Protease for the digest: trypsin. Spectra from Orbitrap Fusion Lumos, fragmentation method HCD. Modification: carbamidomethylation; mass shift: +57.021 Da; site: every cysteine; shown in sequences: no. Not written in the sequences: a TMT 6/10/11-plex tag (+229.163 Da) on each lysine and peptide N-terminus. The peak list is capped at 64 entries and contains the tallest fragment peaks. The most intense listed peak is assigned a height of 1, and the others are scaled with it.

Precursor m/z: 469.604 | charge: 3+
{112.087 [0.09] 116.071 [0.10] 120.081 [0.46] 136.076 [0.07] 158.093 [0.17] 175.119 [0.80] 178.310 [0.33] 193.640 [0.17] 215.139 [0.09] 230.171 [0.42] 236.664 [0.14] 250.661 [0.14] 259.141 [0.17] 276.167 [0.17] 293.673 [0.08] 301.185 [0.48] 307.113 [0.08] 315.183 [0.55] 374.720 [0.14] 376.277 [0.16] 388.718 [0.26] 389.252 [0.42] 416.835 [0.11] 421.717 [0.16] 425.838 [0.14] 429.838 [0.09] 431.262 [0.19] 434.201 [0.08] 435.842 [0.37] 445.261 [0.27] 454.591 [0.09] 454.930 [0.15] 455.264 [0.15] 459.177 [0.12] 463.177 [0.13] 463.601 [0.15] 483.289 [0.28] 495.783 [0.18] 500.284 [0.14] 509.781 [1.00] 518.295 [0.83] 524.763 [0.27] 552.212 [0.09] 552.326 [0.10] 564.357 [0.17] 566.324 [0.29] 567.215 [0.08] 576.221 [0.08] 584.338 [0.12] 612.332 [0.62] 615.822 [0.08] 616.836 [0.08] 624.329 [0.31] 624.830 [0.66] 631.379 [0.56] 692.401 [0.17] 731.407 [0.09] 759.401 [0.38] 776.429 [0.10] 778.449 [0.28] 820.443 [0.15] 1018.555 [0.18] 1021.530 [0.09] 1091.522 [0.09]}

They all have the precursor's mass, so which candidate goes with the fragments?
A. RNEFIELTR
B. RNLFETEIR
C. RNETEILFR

Choice A, RNEFIELTR. Matches among the b and y ions: 16 for A, 8 for B and 7 for C.

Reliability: 99%
Assignments: b6²⁺ (509.781); y4 (518.295); y1 (175.119); b3-NH3 (612.332); y5 (631.379); b3²⁺ (315.183); imm(F) (120.081); intact tag (230.171); y3 (389.252); b4-NH3 (759.401); b7²⁺ (566.324); b2-NH3 (483.289); y6 (778.449); b5²⁺ (445.261); b4²⁺ (388.718); b6 (1018.555); y2-NH3 (259.141); y2 (276.167); b1²⁺ (193.640); y1-NH3 (158.093); precursor-H2O³⁺ (463.601); b2²⁺ (250.661); y4-H2O (500.284); b4 (776.429); internal LT (215.139); y8 (1021.530); imm(R-NH3) (112.087)